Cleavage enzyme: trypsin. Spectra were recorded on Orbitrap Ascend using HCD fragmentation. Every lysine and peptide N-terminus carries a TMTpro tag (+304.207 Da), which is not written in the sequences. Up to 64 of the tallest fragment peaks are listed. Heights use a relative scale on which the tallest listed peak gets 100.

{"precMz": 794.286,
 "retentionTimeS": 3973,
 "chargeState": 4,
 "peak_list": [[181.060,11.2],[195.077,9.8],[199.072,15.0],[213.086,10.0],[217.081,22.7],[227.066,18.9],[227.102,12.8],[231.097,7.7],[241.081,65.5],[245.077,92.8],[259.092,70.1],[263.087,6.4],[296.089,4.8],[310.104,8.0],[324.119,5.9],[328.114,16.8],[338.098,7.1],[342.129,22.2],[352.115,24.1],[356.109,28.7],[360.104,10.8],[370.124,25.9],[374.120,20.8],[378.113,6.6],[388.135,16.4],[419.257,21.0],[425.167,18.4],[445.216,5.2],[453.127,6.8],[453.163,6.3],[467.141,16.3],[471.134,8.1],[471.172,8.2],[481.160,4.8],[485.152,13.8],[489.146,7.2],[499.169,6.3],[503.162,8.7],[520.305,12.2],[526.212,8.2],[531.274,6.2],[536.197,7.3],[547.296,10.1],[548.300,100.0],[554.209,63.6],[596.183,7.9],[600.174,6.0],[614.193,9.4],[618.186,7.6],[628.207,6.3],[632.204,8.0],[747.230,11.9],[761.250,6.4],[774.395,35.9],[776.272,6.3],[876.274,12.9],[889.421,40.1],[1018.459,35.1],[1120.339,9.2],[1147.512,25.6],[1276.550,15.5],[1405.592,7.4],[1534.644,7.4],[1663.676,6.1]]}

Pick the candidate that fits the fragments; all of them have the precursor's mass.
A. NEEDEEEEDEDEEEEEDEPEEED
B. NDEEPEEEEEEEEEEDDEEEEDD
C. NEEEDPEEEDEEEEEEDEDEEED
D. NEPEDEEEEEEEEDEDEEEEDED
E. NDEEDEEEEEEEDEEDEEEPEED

D; NEPEDEEEEEEEEDEDEEEEDED. Match counts for b and y ions: 3 for A, 9 for B, 7 for C, 12 for D and 2 for E.

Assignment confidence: very high, 99%
Peaks accounted for: {"b2": 548.300, "y2-H2O": 245.077, "int EE": 259.092, "int EE-H2O": 241.081, "b5": 889.421, "b4": 774.395, "b6": 1018.459, "int EDE-H2O": 356.109, "int EEE-H2O": 370.124, "b7": 1147.512, "int PED": 342.129, "b1": 419.257, "int EDE": 374.120, "int EEE": 388.135, "b8": 1276.550, "y7-H2O": 876.274, "int EP": 227.102, "a2": 520.305, "y6-H2O": 747.230, "y3-H2O": 360.104, "y9-H2O": 1120.339, "int EDEE": 503.162, "int EPED": 471.172, "int EE-CO": 231.097, "y5-H2O": 618.186, "b10": 1534.644, "b9": 1405.592, "y4-H2O": 489.146, "y3": 378.113, "y2": 263.087, "b2-NH3": 531.274, "b11": 1663.676, "int PED-H2O": 324.119}